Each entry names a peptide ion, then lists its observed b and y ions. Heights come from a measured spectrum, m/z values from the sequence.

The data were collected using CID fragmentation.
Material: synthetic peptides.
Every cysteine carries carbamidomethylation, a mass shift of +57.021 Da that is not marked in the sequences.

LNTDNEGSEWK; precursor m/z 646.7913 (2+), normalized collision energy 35
> 228.134 20 b2;
> 329.182 6 b3;
> 333.192 22 y2;
> 444.209 9 b4;
> 462.235 9 y3;
> 533.228 6 y9^2+;
> 549.267 9 y4;
> 558.252 4 b5;
> 590.249 12 y10^2+;
> 606.288 36 y5;
> 687.294 6 b6;
> 735.331 9 y6;
> 744.316 2 b7;
> 831.348 2 b8;
> 849.374 26 y7;
> 960.391 9 b9;
> 964.401 26 y8;
> 1065.448 100 y9;
> 1146.470 6 b10;
> 1179.491 6 y10

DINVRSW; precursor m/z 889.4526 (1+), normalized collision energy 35
> 292.129 1 y2;
> 343.161 6 b3;
> 442.230 4 b4;
> 448.230 2 y3;
> 547.299 3 y4;
> 598.331 17 b5;
> 661.342 6 y5;
> 685.363 8 b6;
> 774.426 100 y6

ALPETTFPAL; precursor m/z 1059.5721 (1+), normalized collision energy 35
> 300.192 1 y3;
> 411.224 7 b4;
> 447.260 13 y4;
> 548.308 4 y5;
> 613.319 11 b6;
> 649.356 6 y6;
> 760.388 100 b7;
> 857.440 5 b8;
> 875.451 56 y8;
> 928.477 9 b9

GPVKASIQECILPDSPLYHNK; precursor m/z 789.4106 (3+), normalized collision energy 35
> 254.150 1 b3;
> 261.156 2 y2;
> 382.245 3 b4;
> 386.211 1 y6^2+;
> 398.215 5 y3;
> 429.727 4 y7^2+;
> 453.282 2 b5;
> 487.241 1 y8^2+;
> 535.767 20 y9^2+;
> 540.314 4 b6;
> 561.278 4 y4;
> 592.309 23 y10^2+;
> 648.851 6 y11^2+;
> 653.398 7 b7;
> 674.362 2 y5;
> 697.379 2 b13^2+;
> 728.866 2 y12^2+;
> 754.893 2 b14^2+;
> 771.415 16 y6;
> 781.457 7 b8;
> 857.417 3 y14^2+;
> 858.447 10 y7;
> 903.477 3 b17^2+;
> 910.499 6 b9;
> 913.959 2 y15^2+;
> 957.475 5 y16^2+;
> 973.474 4 y8;
> 985.009 3 b18^2+;
> 992.993 13 y17^2+;
> 1053.538 12 b19^2+;
> 1057.041 3 y18^2+;
> 1070.526 100 y9;
> 1106.575 2 y19^2+;
> 1110.560 2 b20^2+;
> 1183.611 23 y10;
> 1296.695 17 y11;
> 1508.778 2 b14

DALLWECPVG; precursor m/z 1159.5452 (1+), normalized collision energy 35
> 413.239 2 b4;
> 432.191 17 y4;
> 561.234 7 y5;
> 599.319 8 b5;
> 728.361 14 b6;
> 747.313 18 y6;
> 860.397 25 y7;
> 888.392 100 b7;
> 973.481 6 y8;
> 985.445 7 b8;
> 1084.513 65 b9

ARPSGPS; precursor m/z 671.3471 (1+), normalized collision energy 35
> 203.103 3 y2;
> 228.146 23 b2;
> 260.124 7 y3;
> 347.156 6 y4;
> 412.230 3 b4;
> 444.209 100 y5;
> 469.252 11 b5;
> 566.305 17 b6;
> 600.310 3 y6

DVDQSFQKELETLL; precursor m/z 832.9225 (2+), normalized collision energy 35
> 595.788 6 b10^2+;
> 660.309 14 b11^2+;
> 692.289 8 b6;
> 710.833 100 b12^2+;
> 717.403 6 y6;
> 767.375 100 b13^2+;
> 948.442 3 b8;
> 1077.485 6 b9;
> 1190.569 11 b10;
> 1319.611 11 b11;
> 1420.659 6 b12

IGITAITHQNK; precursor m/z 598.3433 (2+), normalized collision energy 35
> 261.156 11 y2;
> 284.197 5 b3;
> 314.164 1 y5^2+;
> 370.706 4 y6^2+;
> 385.245 10 b4;
> 389.214 15 y3;
> 406.225 7 y7^2+;
> 456.282 82 b5;
> 468.269 4 b9^2+;
> 513.291 50 y9^2+;
> 525.291 4 b10^2+;
> 526.273 47 y4;
> 541.801 66 y10^2+;
> 569.366 15 b6;
> 627.321 100 y5;
> 670.413 4 b7;
> 740.405 86 y6;
> 807.472 20 b8;
> 811.442 72 y7;
> 912.490 83 y8;
> 935.531 21 b9;
> 1025.574 6 y9;
> 1049.574 16 b10;
> 1082.595 5 y10

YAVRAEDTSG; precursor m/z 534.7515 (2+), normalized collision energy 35
> 163.071 9 y2;
> 235.108 9 b2;
> 264.119 4 y3;
> 334.176 3 b3;
> 368.167 2 y7^2+;
> 379.146 10 y4;
> 403.196 5 b7^2+;
> 417.701 2 y8^2+;
> 453.220 24 y9^2+;
> 490.277 15 b4;
> 497.235 100 b9^2+;
> 508.189 13 y5;
> 561.314 6 b5;
> 579.226 6 y6;
> 690.357 25 b6;
> 735.327 15 y7;
> 805.384 24 b7;
> 834.395 23 y8;
> 905.432 4 y9;
> 906.432 41 b8

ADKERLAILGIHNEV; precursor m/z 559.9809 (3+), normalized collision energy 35
> 357.201 6 b6^2+;
> 361.172 3 y3;
> 391.214 12 y7^2+;
> 392.719 19 b7^2+;
> 449.261 81 b8^2+;
> 483.274 3 y9^2+;
> 498.231 66 y4;
> 505.803 100 b9^2+;
> 534.314 19 b10^2+;
> 590.856 12 b11^2+;
> 611.315 9 y5;
> 659.385 37 b12^2+;
> 668.336 75 y6;
> 682.388 22 y12^2+;
> 713.394 6 b6;
> 716.407 19 b13^2+;
> 746.436 22 y13^2+;
> 780.928 22 b14^2+;
> 781.420 78 y7;
> 784.431 16 b7;
> 803.949 3 y14^2+;
> 894.504 12 y8;
> 897.515 19 b8

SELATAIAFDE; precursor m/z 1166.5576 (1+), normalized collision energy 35
> 410.156 5 y3;
> 481.193 1 y4;
> 502.251 3 b5;
> 573.288 23 b6;
> 594.277 13 y5;
> 665.314 13 y6;
> 686.372 60 b7;
> 757.409 67 b8;
> 766.362 17 y7;
> 837.399 11 y8;
> 904.477 100 b9;
> 950.483 15 y9;
> 1019.504 75 b10

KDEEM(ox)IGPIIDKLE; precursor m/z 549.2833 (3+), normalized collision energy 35
> 261.145 2 y2;
> 309.179 5 y5^2+;
> 325.129 3 b5^2+;
> 373.172 3 b3;
> 381.671 5 b6^2+;
> 389.239 3 y3;
> 410.181 37 b7^2+;
> 414.247 100 y7^2+;
> 442.758 23 y8^2+;
> 458.708 10 b8^2+;
> 499.300 5 y9^2+;
> 502.214 13 b4;
> 504.266 28 y4;
> 515.250 21 b9^2+;
> 571.792 15 b10^2+;
> 572.818 4 y10^2+;
> 617.350 49 y5;
> 629.305 4 b11^2+;
> 649.250 14 b5;
> 693.353 8 b12^2+;
> 730.435 9 y6;
> 749.895 59 b13^2+;
> 759.374 2 y13^2+;
> 762.334 20 b6;
> 819.355 42 b7;
> 827.487 37 y7;
> 884.509 5 y8;
> 1029.492 6 b9

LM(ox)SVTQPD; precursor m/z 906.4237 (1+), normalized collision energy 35
> 359.156 2 y3;
> 447.227 6 b4;
> 460.204 2 y4;
> 548.275 3 b5;
> 559.272 2 y5;
> 646.304 5 y6;
> 676.333 100 b6;
> 773.386 12 b7